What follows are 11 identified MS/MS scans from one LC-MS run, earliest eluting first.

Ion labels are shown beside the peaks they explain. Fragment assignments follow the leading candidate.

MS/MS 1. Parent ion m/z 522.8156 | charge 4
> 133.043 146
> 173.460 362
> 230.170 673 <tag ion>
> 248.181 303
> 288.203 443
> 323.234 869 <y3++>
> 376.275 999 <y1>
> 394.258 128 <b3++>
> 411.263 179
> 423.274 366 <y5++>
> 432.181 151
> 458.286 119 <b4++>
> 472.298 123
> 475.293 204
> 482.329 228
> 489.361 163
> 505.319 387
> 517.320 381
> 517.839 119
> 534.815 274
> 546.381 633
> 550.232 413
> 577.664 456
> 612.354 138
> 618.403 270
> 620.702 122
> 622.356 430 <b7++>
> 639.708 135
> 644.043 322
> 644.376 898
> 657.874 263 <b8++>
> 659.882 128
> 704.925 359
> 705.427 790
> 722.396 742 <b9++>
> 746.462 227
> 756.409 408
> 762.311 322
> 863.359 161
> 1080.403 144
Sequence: [TMT6plex]-AK[TMT6plex]EQQAEAELRK[TMT6plex] [99%]
Organism: Homo sapiens; Measured neutral mass: 2087.233 Da; Order taken from the database: A1-E3, Q5-E7, L10-R11

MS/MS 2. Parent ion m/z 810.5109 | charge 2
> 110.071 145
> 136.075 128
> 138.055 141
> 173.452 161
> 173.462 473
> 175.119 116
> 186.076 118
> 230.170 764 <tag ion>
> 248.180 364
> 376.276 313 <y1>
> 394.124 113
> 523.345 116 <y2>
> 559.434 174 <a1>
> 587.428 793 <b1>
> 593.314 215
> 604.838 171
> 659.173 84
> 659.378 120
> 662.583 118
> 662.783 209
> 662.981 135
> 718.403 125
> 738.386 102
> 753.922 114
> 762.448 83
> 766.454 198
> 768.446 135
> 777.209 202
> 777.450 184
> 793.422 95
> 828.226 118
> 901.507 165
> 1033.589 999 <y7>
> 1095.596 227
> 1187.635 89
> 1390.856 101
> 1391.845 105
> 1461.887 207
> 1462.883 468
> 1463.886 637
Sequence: [TMT6plex]-K[TMT6plex]PGQEVFK[TMT6plex] [90%]
Organism: Homo sapiens; Measured neutral mass: 1619.007 Da; Order taken from the database: P2-V6

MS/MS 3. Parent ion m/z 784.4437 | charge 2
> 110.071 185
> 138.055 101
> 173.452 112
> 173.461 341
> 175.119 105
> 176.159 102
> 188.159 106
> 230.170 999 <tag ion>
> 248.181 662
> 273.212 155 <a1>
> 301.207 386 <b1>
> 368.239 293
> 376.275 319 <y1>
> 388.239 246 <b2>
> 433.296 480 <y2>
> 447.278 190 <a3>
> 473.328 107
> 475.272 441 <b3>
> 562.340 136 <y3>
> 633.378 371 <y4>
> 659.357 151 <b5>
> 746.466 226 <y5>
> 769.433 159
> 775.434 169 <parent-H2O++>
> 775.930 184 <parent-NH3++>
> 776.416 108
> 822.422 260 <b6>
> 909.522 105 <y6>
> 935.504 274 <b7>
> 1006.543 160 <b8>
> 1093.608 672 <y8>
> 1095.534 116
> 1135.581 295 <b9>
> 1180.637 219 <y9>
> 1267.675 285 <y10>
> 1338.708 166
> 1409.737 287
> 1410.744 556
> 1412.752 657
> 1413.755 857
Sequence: [TMT6plex]-ASSPSYLAEGK[TMT6plex] [99%]
Organism: Homo sapiens; Measured neutral mass: 1566.873 Da; Order taken from the database: P4-S5

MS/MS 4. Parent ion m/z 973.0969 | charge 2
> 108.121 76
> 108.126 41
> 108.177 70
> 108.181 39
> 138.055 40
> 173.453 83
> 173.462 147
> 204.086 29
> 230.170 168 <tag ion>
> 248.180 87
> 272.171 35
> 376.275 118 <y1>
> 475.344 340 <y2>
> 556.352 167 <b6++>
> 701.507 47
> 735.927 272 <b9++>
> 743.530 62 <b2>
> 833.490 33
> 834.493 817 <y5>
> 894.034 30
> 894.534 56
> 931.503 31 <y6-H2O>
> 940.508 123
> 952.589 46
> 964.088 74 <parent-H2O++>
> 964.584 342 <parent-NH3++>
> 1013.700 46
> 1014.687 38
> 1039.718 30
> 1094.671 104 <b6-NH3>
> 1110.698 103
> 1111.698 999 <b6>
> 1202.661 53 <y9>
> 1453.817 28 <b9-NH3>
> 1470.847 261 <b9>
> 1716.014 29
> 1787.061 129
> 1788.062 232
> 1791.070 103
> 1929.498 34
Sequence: [TMT6plex]-K[TMT6plex]RPVGDPFDVK[TMT6plex] [90%]
Organism: Homo sapiens; Measured neutral mass: 1944.179 Da; Order taken from the database: K1-R2, P3-D6, P7-D9

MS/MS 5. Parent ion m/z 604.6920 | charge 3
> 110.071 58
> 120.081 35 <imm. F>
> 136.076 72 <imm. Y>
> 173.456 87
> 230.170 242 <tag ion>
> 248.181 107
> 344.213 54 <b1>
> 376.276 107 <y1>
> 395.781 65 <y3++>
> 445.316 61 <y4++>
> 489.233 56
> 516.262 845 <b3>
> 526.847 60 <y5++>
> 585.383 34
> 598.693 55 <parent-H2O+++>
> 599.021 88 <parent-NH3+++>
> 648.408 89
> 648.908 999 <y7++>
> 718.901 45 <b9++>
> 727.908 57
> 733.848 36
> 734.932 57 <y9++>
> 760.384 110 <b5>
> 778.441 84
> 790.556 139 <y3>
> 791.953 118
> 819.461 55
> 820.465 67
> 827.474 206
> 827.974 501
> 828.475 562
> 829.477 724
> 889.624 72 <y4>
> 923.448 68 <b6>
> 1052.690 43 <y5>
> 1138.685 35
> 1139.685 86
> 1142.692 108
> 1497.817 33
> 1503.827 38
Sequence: [TMT6plex]-NGDPFYVGK[TMT6plex]K[TMT6plex] [99%]
Organism: Homo sapiens; Measured neutral mass: 1811.054 Da; Order taken from the database: G2-D3, P4-F5, G8-K9

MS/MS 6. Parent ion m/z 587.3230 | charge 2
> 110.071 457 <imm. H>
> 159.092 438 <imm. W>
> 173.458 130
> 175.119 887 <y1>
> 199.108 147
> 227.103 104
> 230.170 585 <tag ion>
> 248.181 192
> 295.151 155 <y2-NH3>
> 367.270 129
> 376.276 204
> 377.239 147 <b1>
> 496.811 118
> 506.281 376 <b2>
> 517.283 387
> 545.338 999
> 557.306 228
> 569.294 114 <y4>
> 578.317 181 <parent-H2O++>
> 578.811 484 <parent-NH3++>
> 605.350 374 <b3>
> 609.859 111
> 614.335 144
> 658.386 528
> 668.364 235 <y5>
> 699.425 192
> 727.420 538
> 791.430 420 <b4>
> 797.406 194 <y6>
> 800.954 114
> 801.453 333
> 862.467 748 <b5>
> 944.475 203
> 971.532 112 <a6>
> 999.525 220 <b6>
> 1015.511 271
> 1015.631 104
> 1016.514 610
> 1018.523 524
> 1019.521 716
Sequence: [TMT6plex]-FEVWAHR [99%]
Organism: Homo sapiens; Measured neutral mass: 1172.631 Da; Order taken from the database: none

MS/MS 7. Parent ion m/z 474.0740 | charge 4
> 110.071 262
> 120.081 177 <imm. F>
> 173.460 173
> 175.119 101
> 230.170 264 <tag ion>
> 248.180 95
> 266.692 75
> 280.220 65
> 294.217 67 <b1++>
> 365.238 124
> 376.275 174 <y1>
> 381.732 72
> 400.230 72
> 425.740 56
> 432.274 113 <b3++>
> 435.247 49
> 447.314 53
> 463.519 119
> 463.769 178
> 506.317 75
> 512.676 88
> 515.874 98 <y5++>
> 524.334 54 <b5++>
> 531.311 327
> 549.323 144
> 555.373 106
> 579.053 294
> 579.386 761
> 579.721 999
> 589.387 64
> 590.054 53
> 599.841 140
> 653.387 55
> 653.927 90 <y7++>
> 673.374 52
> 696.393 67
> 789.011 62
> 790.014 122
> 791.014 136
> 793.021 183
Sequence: [TMT6plex]-K[TMT6plex]FEALIK[TMT6plex]K[TMT6plex] [90%]
Organism: Homo sapiens; Measured neutral mass: 1892.267 Da; Order taken from the database: F2-E3, A4-L5, I6-K7

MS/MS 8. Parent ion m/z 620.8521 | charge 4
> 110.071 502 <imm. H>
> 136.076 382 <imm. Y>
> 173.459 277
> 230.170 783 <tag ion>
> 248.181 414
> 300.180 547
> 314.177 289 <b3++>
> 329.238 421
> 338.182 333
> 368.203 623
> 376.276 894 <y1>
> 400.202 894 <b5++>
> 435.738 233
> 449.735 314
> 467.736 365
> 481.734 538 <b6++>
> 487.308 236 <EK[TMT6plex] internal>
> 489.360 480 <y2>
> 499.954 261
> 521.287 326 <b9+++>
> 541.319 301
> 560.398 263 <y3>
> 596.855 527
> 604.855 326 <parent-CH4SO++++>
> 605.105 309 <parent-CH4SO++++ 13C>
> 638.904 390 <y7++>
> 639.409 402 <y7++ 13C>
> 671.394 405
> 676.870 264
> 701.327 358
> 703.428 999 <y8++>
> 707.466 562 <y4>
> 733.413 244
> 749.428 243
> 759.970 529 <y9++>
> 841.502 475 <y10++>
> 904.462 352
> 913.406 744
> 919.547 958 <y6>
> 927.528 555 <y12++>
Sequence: [TMT6plex]-M[Oxidation]IHGDYIEK[TMT6plex]PDFALK[TMT6plex] [99%]
Organism: Homo sapiens; Measured neutral mass: 2479.379 Da; Order taken from the database: M1-H3, G4-D5, P10-D11
Looks chimeric with: [TMT6plex]-VPDFSEYR, charge 2, m/z 621.32; its peaks: 338.182 (y2) | 541.319 (b3) | 701.327 (y5) | 904.462 (b6) | 913.406 (y7)

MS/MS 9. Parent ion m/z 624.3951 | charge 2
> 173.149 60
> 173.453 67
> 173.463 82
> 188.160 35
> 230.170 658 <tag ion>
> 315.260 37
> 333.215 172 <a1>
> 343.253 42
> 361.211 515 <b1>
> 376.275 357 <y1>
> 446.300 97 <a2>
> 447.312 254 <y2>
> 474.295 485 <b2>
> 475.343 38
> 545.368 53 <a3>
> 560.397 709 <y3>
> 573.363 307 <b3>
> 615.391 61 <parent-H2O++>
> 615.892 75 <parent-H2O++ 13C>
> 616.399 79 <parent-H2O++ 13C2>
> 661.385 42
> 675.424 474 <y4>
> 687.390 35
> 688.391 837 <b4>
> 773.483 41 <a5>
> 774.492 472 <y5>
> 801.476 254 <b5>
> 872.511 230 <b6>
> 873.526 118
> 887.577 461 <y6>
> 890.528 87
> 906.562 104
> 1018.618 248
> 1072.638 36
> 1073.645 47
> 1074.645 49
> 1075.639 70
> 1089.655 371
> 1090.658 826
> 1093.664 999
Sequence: [TMT6plex]-MLVDLAK[TMT6plex] [99%]
Organism: Homo sapiens; Measured neutral mass: 1246.776 Da; Order taken from the database: none

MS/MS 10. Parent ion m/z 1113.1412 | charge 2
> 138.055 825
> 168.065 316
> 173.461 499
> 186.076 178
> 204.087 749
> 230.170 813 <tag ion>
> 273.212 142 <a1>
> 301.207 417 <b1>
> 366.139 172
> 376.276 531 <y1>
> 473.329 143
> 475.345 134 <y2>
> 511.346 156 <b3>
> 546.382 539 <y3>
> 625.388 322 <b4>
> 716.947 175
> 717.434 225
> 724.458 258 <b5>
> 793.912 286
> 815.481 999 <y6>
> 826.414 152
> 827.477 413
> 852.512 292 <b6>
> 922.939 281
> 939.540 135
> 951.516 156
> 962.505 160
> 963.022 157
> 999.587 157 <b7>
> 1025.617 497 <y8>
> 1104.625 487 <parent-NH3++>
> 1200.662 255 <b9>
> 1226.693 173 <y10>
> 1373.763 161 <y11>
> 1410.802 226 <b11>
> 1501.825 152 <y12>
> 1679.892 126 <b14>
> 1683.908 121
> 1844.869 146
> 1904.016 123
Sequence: [TMT6plex]-APLNVQFNSPLPGDAVK[TMT6plex] [99%]
Organism: Homo sapiens; Measured neutral mass: 2224.268 Da; Order taken from the database: P2-L3, N8-S9, P10-L11, P12-D14

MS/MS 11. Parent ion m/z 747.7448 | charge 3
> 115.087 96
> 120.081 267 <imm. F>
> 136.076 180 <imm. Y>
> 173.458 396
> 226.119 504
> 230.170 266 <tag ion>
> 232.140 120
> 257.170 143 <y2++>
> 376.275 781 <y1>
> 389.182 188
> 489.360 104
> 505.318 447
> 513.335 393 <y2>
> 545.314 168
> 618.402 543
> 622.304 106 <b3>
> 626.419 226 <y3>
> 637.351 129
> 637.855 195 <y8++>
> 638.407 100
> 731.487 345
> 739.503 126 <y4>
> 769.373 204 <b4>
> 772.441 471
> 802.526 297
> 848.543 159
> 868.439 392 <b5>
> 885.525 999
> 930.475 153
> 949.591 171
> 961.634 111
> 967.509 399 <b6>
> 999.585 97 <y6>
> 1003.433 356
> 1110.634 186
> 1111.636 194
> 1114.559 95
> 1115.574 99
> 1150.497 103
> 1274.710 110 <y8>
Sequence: [TMT6plex]-YNDFVVFQEMLLHK[TMT6plex] [99%]
Organism: Homo sapiens; Measured neutral mass: 2240.213 Da; Order taken from the database: Y1-D3, F7-Q8, E9-M10

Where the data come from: Sample source (organism): Homo sapiens. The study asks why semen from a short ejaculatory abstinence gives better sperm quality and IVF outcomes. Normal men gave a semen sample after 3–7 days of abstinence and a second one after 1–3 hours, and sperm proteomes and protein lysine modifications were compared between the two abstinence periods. Experimental condition: material: sperm from semen; clinical group: normal. Digestion: trypsin. Fragmentation was carried out by HCD, with Orbitrap Fusion as the instrument.